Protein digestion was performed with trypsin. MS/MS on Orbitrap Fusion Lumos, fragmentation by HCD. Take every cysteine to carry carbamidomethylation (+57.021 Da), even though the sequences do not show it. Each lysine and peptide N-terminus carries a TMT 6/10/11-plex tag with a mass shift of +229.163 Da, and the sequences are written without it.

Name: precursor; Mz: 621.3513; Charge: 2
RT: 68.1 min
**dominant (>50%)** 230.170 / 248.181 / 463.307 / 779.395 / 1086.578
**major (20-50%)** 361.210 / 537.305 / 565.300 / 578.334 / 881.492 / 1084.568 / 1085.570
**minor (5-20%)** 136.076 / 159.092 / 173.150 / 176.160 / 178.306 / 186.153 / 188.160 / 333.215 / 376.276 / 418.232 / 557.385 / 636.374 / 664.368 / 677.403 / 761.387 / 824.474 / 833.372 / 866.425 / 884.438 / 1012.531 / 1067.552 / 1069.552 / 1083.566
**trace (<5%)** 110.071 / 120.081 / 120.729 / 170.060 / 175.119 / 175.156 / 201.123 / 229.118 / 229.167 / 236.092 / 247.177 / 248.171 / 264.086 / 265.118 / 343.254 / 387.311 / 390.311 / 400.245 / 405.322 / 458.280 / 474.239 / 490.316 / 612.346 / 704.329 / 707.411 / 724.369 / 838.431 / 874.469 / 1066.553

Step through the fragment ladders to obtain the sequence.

The precursor m/z of 621.3513 at charge 2+ translates to a neutral mass of 1240.688 Da.

y ladder, read from the C-terminal end, beginning with water plus a proton (19.018):
y1 376.276: +357.258 = K(+229.16)
y2 463.307: +87.031 = S
y3 578.334: +115.027 = D
y4 677.403: +99.069 = V
y5 824.474: +147.071 = F
y6 881.492: +57.018 = G
From the end of the y ladder to the whole peptide (MH+): 360.20 = M with the terminal +229.16

The b ladder begins at 1.007 (a proton) and is read from the N-terminus:
b1 361.210: +360.203 = M with the terminal +229.16
b2 418.232: +57.022 = G
b3 565.300: +147.068 = F
b4 664.368: +99.068 = V
b5 779.395: +115.027 = D
b6 866.425: +87.030 = S
MH+ minus water minus the last b ion: 357.26 = K(+229.16)

Match: MGFVDSK, calculated mass 1240.689 Da.

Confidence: very strong
Ion assignments:
| m/z | ion |
|---|---|
| 376.276 | y1 |
| 463.307 | y2 |
| 578.334 | y3 |
| 677.403 | y4 |
| 824.474 | y5 |
| 881.492 | y6 |
| 361.210 | b1 |
| 418.232 | b2 |
| 565.300 | b3 |
| 664.368 | b4 |
| 779.395 | b5 |
| 866.425 | b6 |
| 761.387 | b5-H2O |
| 333.215 | a1 |
| 537.305 | a3 |
| 636.374 | a4 |
| 838.431 | a6 |
| 612.346 | precursor-H2O^2 |
| 120.081 | immonium F |
| 230.170 | tag ion |